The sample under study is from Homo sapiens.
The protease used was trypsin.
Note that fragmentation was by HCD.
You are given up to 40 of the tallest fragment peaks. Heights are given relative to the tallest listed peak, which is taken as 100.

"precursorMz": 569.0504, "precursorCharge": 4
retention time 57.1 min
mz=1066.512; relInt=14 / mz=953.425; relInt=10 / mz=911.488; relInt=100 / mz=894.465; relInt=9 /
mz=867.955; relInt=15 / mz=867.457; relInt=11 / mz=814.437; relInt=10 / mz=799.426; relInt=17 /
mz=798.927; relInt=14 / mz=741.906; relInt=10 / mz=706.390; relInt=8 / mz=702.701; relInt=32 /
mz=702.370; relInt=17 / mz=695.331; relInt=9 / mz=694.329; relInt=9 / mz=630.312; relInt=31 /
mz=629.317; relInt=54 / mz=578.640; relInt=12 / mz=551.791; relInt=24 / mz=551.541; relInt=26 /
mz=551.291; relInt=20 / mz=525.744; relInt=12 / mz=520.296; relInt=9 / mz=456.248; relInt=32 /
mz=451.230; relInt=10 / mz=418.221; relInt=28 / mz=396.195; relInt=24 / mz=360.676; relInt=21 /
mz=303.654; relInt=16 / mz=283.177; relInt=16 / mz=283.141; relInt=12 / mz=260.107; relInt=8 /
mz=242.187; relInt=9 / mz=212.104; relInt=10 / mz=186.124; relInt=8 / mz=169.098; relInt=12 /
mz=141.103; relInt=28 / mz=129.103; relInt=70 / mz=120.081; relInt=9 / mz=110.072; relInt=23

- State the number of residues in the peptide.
  Length: 22 residues.

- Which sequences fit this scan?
  APGGASVHNAMQLKPGKPNGWR
Estimated probability: 99%

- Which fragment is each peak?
  y(3) 418.221 | y(5) 629.317 | y(7) 814.437 | y(8) 911.488 | y(8) 2+ 456.248 | y(9) 2+ 520.296 | y(12) 2+ 706.390 | y(13) 2+ 741.906 | y(14) 2+ 798.927 | y(15) 2+ 867.457 | y(15) 3+ 578.640 | y(20) 3+ 702.370 | y(21) 4+ 551.291 | b(2) 169.098 | b(4) 283.141 | b(9) 2+ 396.195 | y(8)-NH3 894.465 | a(2) 141.103 | internal-GK 186.124 | internal-PN 212.104 | internal-LK 242.187 | internal-MQ 260.107 | internal-KPG 283.177 | Imm-H 110.072 | y(21) 4+ M+1 551.541 | y(21) 4+ M+2 551.791 | y(20) 3+ M+1 702.701 | y(14) 2+ M+1 799.426 | y(15) 2+ M+1 867.955